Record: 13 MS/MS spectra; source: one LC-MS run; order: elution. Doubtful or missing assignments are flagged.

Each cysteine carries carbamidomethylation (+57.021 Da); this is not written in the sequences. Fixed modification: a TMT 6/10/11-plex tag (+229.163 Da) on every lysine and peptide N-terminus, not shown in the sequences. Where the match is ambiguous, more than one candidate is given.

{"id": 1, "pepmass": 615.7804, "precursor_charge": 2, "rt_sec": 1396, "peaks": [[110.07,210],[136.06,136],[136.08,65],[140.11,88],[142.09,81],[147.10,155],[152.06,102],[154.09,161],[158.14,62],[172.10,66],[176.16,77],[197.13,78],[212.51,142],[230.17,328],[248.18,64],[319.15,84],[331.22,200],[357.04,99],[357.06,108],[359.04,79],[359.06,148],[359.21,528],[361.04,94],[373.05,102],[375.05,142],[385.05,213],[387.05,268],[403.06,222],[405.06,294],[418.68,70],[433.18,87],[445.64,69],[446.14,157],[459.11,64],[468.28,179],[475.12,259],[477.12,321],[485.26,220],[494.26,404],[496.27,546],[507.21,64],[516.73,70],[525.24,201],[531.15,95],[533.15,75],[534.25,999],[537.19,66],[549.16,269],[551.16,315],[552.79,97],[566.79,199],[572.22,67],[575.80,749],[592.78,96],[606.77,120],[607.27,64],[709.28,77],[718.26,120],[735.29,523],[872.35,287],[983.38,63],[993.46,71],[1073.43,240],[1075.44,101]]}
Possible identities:
1. EHPY(+79.97)GRY - 50%
2. EHPYGRY(+79.97) - 40%
Peak assignments (top candidate):
735.29 y5
872.35 y6
359.21 b1
496.27 b2
418.68 b4^2+
525.24 b6^2+
718.26 y5-NH3
516.73 b6-NH3^2+
331.22 a1
468.28 a2
566.79 p-H3PO4^2+
606.77 p-H2O^2+
607.27 p-NH3^2+
110.07 Imm-H
136.08 Imm-Y
230.17 intact tag

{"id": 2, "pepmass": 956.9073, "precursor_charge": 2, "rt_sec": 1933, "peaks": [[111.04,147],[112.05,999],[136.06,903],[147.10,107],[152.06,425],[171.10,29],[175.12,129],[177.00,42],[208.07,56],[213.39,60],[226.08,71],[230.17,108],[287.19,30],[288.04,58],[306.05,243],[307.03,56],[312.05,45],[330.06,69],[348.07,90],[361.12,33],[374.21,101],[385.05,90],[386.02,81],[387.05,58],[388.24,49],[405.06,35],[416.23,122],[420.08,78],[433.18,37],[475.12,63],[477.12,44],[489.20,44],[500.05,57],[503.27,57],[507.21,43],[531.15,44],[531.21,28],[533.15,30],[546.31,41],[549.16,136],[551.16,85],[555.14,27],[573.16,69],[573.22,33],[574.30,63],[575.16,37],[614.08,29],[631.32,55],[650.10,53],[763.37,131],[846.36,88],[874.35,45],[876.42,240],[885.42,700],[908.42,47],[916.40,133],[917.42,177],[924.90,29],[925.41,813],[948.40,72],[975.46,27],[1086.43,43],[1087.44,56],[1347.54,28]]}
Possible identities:
1. GESAGY(+79.97)M(+15.99)EPYEAQR - 90%
Monoisotopic mass: 1911.7913 Da | Order not fixed by the main ion series: M7-E8, P9-E11, A12-Q13
Peak assignments:
175.12 y1
374.21 y3
763.37 y6
287.19 b1
416.23 b2
503.27 b3
574.30 b4
631.32 b5
874.35 b6
975.46 y8-CH4SO
1086.43 b8-CH4SO
388.24 a2
546.31 a4
846.36 a6
924.90 p-CH4SO^2+
948.40 p-NH3^2+
230.17 intact tag
1087.44 b8-CH4SO isotope

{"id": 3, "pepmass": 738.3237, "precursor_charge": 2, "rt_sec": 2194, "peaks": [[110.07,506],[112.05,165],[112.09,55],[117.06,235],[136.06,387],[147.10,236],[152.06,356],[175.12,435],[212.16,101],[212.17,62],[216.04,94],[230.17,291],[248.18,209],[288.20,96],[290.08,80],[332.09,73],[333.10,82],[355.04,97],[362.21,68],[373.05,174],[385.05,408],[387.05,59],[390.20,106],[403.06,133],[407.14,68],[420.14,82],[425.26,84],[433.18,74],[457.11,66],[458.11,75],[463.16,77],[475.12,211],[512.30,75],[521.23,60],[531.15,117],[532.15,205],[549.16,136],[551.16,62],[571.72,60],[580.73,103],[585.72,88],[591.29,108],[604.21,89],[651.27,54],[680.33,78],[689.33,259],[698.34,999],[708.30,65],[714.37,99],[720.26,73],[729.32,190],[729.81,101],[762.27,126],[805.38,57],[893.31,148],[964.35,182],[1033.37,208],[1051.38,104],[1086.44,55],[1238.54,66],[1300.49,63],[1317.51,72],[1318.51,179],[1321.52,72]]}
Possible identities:
1. CY(+79.97)EMASHLR - 99%
Monoisotopic mass: 1474.6301 Da | Order not fixed by the main ion series: Y2-E3
Peak assignments:
175.12 y1
288.20 y2
425.26 y3
512.30 y4
714.37 y6
1086.44 y8
390.20 b1
762.27 b3
893.31 b4
964.35 b5
1051.38 b6
651.27 b8^2+
1033.37 b6-H2O
585.72 b7-H2O^2+
362.21 a1
689.33 p-H3PO4^2+
729.32 p-H2O^2+
729.81 p-NH3^2+
110.07 Imm-H
112.09 Imm-R-NH3
216.04 Imm-Y(ph)
230.17 intact tag

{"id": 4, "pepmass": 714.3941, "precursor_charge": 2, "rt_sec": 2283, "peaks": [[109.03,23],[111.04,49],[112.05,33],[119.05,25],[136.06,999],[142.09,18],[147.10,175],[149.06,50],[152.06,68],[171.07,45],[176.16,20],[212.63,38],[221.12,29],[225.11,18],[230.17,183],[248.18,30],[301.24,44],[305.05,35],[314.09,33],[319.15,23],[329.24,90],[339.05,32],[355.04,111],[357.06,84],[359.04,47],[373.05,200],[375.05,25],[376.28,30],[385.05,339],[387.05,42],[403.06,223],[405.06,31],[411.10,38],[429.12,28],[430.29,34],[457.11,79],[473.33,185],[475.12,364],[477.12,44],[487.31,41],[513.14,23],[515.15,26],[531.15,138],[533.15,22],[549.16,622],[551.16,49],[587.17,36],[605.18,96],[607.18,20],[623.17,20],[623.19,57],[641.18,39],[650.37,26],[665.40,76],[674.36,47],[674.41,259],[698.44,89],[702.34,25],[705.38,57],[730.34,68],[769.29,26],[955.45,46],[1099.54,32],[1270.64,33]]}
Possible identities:
1. VTGY(+79.97)PQPK - 90%
Monoisotopic mass: 1426.7627 Da | Order not fixed by the main ion series: P5-Q6
Peak assignments:
376.28 y1
473.33 y2
698.44 y4
1099.54 y7
329.24 b1
430.29 b2
487.31 b3
730.34 b4
955.45 b6
301.24 a1
702.34 a4
665.40 p-H3PO4^2+
705.38 p-H2O^2+
230.17 intact tag

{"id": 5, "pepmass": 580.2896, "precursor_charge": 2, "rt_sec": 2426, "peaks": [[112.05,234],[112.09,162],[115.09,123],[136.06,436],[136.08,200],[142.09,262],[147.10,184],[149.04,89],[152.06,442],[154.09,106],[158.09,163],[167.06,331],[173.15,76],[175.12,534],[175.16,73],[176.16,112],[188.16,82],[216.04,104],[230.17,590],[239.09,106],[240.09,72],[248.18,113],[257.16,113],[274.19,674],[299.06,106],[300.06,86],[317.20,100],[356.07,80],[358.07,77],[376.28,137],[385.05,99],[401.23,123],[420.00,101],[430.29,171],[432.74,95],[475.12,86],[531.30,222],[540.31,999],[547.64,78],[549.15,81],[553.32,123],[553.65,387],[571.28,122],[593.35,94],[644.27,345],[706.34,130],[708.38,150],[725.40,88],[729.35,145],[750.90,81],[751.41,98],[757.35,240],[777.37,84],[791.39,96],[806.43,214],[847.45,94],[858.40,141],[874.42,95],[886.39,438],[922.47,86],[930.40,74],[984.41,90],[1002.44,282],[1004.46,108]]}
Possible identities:
1. GNY(+79.97)IEVR - 99%
Monoisotopic mass: 1158.5637 Da | Order not fixed by the main ion series: G1-N2
Peak assignments:
175.12 y1
274.19 y2
401.23 b2
644.27 b3
757.35 b4
886.39 b5
158.09 y1-NH3
257.16 y2-NH3
729.35 a4
858.40 a5
531.30 p-H3PO4^2+
571.28 p-H2O^2+
112.09 Imm-R-NH3
136.08 Imm-Y
216.04 Imm-Y(ph)
230.17 intact tag

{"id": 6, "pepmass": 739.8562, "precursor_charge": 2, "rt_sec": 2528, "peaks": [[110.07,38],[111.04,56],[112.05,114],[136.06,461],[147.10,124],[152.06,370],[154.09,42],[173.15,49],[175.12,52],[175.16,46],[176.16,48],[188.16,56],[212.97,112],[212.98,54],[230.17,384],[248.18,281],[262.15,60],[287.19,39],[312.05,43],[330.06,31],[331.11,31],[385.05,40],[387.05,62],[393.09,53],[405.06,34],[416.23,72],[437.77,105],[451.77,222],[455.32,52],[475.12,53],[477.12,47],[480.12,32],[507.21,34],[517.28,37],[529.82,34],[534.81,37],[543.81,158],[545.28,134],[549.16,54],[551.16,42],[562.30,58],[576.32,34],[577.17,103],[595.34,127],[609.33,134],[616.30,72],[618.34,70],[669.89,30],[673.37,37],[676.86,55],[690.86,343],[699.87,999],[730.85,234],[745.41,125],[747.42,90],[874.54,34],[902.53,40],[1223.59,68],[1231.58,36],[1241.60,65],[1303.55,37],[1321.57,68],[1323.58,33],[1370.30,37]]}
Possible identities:
1. GEEKPSMY(+79.97) - 99%
Monoisotopic mass: 1477.6930 Da | Order not fixed by the main ion series: none
Peak assignments:
393.09 y2
480.12 y3
577.17 y4
287.19 b1
416.23 b2
545.28 b3
902.53 b4
451.77 b4^2+
543.81 b6^2+
609.33 b7^2+
534.81 b6-H2O^2+
517.28 a3
874.54 a4
690.86 p-H3PO4^2+
730.85 p-H2O^2+
230.17 intact tag

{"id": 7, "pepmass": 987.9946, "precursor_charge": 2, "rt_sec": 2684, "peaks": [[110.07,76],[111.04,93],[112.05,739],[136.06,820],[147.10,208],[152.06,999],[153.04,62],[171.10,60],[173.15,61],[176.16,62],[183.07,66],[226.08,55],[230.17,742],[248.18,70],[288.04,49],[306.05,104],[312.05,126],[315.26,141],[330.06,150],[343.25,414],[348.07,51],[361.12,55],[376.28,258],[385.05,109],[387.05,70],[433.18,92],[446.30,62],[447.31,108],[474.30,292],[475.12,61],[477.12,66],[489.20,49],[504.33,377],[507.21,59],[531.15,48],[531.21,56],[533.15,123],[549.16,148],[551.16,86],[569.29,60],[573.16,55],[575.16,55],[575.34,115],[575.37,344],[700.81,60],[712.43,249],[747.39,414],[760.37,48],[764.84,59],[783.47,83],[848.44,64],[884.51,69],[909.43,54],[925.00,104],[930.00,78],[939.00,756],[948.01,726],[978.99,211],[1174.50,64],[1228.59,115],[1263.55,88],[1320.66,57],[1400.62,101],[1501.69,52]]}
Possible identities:
1. LMTGDTY(+79.97)TAHAGAK - 99%
Monoisotopic mass: 1973.9688 Da | Order not fixed by the main ion series: G4-D5
Peak assignments:
376.28 y1
447.31 y2
504.33 y3
575.37 y4
712.43 y5
783.47 y6
884.51 y7
1228.59 y9
1501.69 y12
343.25 b1
474.30 b2
575.34 b3
747.39 b5
848.44 b6
1263.55 b9
1400.62 b10
700.81 b10^2+
764.84 b12^2+
1174.50 b8-H2O
315.26 a1
446.30 a2
939.00 p-H3PO4^2+
978.99 p-H2O^2+
110.07 Imm-H
230.17 intact tag

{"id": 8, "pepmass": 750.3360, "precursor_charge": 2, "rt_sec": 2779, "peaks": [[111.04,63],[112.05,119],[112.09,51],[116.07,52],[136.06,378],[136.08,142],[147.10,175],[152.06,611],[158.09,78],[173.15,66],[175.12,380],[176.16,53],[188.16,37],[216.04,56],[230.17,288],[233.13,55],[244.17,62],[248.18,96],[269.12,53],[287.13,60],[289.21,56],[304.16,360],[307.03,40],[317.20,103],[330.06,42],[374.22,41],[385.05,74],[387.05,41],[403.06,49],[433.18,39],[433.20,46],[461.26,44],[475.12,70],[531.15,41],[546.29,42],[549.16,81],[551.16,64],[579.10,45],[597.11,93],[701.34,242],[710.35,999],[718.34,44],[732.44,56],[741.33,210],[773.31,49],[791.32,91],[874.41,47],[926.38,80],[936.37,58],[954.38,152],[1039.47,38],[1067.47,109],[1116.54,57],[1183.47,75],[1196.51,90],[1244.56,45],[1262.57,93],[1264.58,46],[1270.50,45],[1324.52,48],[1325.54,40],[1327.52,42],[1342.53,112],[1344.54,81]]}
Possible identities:
1. SGSY(+79.97)SYLEER - 99%
Monoisotopic mass: 1498.6544 Da | Order not fixed by the main ion series: Y4-S5
Peak assignments:
175.12 y1
304.16 y2
433.20 y3
546.29 y4
1183.47 y9
317.20 b1
374.22 b2
461.26 b3
791.32 b5
954.38 b6
1067.47 b7
1196.51 b8
1325.54 b9
158.09 y1-NH3
287.13 y2-NH3
773.31 b5-H2O
936.37 b6-H2O
289.21 a1
926.38 a6
1039.47 a7
701.34 p-H3PO4^2+
741.33 p-H2O^2+
475.12 int GSY(+79.97)S
112.09 Imm-R-NH3
136.08 Imm-Y
216.04 Imm-Y(ph)
230.17 intact tag

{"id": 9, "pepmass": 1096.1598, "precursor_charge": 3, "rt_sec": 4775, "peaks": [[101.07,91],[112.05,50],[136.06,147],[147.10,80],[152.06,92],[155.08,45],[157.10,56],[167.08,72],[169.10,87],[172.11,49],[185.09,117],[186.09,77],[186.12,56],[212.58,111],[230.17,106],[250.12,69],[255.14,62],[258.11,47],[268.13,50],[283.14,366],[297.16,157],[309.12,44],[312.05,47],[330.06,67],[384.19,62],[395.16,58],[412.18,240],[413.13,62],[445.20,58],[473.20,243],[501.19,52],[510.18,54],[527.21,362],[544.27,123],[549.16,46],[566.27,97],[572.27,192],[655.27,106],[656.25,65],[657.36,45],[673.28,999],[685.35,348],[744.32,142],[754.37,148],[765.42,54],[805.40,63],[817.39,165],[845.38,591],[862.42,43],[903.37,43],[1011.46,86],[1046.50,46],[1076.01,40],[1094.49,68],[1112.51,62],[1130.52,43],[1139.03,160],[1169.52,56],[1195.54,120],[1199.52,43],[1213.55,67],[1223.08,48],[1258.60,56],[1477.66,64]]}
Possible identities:
1. Y(+79.97)VLCPSTTPSPAQPADRGS(+79.97)PAAPGQEDGA - 45%
2. Y(+79.97)VLCPSTT(+79.97)PSPAQPADRGSPAAPGQEDGA - 25%
3. Y(+79.97)VLCPSTTPS(+79.97)PAQPADRGSPAAPGQEDGA - 15%
Peak assignments (top candidate):
673.28 y7
744.32 y8
473.20 b1
572.27 b2
685.35 b3
845.38 b4
1130.52 b7
1076.01 b17^2+
501.19 y5-H2O
655.27 y7-H2O
656.25 y7-NH3
1477.66 y16-H3PO4
1011.46 b6-H2O
1112.51 b7-H2O
1213.55 b8-H2O
1139.03 b19-H3PO4^2+
1223.08 b21-H3PO4^2+
1258.60 b22-H3PO4^2+
445.20 a1
544.27 a2
657.36 a3
817.39 a4
155.08 int PG
157.10 int PS-CO
167.08 int PS-H2O
169.10 int PA
185.09 int PS
186.09 int GQ
258.11 int QE
283.14 int PGQ
297.16 int PAQ
384.19 int SPAQ
412.18 int QPAD
527.21 int PGQED
101.07 Imm-Q
230.17 intact tag

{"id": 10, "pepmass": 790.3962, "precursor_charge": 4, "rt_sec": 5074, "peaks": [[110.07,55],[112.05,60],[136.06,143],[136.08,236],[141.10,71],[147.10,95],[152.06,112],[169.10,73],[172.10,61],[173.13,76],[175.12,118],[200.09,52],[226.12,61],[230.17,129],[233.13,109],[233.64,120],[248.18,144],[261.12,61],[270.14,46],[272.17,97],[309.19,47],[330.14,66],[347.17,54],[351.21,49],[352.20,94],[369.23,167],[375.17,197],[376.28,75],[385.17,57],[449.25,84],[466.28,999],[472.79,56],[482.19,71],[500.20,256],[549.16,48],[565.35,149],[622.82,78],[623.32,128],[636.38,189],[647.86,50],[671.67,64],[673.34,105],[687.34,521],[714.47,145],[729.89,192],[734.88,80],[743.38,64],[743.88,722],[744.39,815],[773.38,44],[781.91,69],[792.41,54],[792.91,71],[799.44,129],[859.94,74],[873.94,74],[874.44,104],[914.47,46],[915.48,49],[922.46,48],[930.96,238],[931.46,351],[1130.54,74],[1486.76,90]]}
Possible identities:
1. VKEEGY(+79.97)ELPYNPATDDYAVPPPR - 99%
Monoisotopic mass: 3157.5415 Da | Order not fixed by the main ion series: V1-E4, G5-Y6, P12-A13, T14-D15
Peak assignments:
175.12 y1
272.17 y2
369.23 y3
466.28 y4
233.64 y4^2+
565.35 y5
636.38 y6
799.44 y7
914.47 y8
1130.54 y10
472.79 b4^2+
622.82 b6^2+
687.34 b7^2+
1486.76 b8
743.88 b8^2+
792.41 b9^2+
873.94 b10^2+
930.96 b11^2+
351.21 y3-H2O
352.20 y3-NH3
449.25 y4-NH3
734.88 b8-H2O^2+
922.46 b11-NH3^2+
141.10 int PA-CO
169.10 int PA
233.13 int PY-CO
261.12 int PY
270.14 int PAT
375.17 int PYN
385.17 int PATD
500.20 int PATDD
136.08 Imm-Y
230.17 intact tag
744.39 b8^2+ isotope
792.91 b9^2+ isotope
874.44 b10^2+ isotope
915.48 y8 isotope
931.46 b11^2+ isotope

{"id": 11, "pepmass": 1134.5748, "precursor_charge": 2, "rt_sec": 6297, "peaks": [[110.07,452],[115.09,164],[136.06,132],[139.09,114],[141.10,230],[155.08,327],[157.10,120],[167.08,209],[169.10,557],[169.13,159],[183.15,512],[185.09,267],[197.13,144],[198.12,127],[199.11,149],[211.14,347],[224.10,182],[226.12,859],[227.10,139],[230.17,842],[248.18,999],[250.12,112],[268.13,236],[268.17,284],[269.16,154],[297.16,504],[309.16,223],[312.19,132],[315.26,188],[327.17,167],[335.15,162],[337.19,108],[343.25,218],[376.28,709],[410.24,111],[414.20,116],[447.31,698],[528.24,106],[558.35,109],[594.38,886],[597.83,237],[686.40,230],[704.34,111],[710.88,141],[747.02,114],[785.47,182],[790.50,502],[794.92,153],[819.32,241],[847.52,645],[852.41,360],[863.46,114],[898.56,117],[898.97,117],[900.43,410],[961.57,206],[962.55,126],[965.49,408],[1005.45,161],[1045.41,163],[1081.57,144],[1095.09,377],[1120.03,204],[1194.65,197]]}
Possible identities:
1. ITNQVIY(+79.97)LNPPIEECR - 90%
Monoisotopic mass: 2267.1224 Da | Order not fixed by the main ion series: T2-N3, Y7-N9, P10-E14, C15-R16
Peak assignments:
335.15 y2
900.43 y7
343.25 b1
558.35 b3
686.40 b4
785.47 b5
898.56 b6
315.26 a1
230.17 intact tag

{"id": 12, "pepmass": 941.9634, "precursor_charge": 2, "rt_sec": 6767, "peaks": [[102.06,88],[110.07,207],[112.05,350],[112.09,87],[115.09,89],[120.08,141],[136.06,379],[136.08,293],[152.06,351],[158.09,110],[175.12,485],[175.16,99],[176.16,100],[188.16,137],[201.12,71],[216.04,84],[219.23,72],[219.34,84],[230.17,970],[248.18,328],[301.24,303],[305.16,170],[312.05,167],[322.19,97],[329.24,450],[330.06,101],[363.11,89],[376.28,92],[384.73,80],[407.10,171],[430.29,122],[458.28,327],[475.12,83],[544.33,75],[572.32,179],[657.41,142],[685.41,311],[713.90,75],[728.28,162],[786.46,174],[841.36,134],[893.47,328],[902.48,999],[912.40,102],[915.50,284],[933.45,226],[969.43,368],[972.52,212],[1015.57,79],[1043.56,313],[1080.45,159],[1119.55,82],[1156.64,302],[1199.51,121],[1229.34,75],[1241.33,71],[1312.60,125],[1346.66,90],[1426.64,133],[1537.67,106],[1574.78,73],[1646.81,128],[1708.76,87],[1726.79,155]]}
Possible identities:
1. VTNLQEGAIYY(+79.97)FR - 50%
2. VTNLQEGAIY(+79.97)YFR - 40%
Peak assignments (top candidate):
175.12 y1
322.19 y2
728.28 y4
841.36 y5
912.40 y6
969.43 y7
329.24 b1
430.29 b2
544.33 b3
657.41 b4
158.09 y1-NH3
305.16 y2-NH3
1080.45 y8-H2O
1537.67 y12-NH3
301.24 a1
933.45 p-NH3^2+
102.06 Imm-E
112.09 Imm-R-NH3
120.08 Imm-F
136.08 Imm-Y
216.04 Imm-Y(ph)
230.17 intact tag

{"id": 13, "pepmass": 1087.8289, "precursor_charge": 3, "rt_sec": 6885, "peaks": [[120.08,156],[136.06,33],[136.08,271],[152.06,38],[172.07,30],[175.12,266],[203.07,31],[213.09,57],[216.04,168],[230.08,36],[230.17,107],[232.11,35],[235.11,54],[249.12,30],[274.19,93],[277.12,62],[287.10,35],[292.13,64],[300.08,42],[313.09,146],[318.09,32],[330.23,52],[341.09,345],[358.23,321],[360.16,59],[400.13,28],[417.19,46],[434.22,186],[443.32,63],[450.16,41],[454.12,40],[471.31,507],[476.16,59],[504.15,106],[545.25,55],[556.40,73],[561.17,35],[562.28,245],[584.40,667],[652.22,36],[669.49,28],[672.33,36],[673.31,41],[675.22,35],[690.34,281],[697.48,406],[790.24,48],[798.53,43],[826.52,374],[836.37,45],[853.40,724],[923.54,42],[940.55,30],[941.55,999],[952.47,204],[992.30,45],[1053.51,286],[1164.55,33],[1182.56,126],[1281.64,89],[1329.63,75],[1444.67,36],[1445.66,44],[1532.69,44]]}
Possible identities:
1. QLIIEDPY(+79.97)YGNDSDFETVYQQCVR - 85%
2. QLIIEDPYY(+79.97)GNDSDFETVYQQCVR - 10%
3. QLIIEDPYYGNDS(+79.97)DFETVYQQCVR - 5%
Monoisotopic mass: 3260.4576 Da | Order not fixed by the main ion series: P7-Y8, Y9-D14
Peak assignments (top candidate):
175.12 y1
274.19 y2
434.22 y3
562.28 y4
690.34 y5
853.40 y6
952.47 y7
1053.51 y8
1182.56 y9
1329.63 y10
358.23 b1
471.31 b2
584.40 b3
697.48 b4
826.52 b5
941.55 b6
1281.64 b8
417.19 y3-NH3
545.25 y4-NH3
673.31 y5-NH3
836.37 y6-NH3
1164.55 y9-H2O
923.54 b6-H2O
330.23 a1
443.32 a2
556.40 a3
669.49 a4
798.53 a5
172.07 int GN
203.07 int DS
213.09 int DP
230.08 int ND
249.12 int FE-CO
277.12 int FE
287.10 int GND
292.13 int YQ
300.08 int DSD-H2O
313.09 int PY(+79.97)-CO
318.09 int DSD
341.09 int PY(+79.97)
450.16 int YGND
504.15 int PY(+79.97)Y
561.17 int PY(+79.97)YG
675.22 int PY(+79.97)YGN
790.24 int PY(+79.97)YGND
120.08 Imm-F
136.08 Imm-Y
216.04 Imm-Y(ph)
230.17 intact tag

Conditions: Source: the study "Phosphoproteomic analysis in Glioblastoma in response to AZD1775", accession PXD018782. Sample: Homo sapiens. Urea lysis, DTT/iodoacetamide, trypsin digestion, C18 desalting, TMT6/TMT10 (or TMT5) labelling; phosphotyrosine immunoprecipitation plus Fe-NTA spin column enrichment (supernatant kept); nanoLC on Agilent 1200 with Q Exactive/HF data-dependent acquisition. Sample details: strain: patient-derived xenograft line GBM22; material: glioblastoma xenograft tumour tissue; health: glioblastoma; method: TMT6plex labelling. The proteins had been digested by trypsin. Method used for fragmentation: HCD.